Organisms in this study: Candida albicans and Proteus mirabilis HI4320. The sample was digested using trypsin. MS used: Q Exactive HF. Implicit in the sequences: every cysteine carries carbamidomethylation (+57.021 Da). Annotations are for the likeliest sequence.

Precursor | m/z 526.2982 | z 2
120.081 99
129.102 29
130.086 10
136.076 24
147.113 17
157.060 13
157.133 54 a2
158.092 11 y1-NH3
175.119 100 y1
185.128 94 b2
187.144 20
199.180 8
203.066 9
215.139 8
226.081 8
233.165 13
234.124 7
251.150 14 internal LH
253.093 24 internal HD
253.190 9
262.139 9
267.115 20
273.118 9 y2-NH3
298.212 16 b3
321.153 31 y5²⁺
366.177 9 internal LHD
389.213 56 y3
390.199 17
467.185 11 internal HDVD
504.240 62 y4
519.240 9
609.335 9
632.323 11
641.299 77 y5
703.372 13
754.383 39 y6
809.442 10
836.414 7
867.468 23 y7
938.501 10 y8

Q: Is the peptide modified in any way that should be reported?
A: None to report.

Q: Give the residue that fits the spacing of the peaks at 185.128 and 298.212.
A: Observed 113.084, residue mass 113.084, matched to leucine or isoleucine (L/I).

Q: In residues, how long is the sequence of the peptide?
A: Its length is 9 residues.

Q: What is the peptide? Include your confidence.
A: IALLHDVDR
Estimated probability: 99%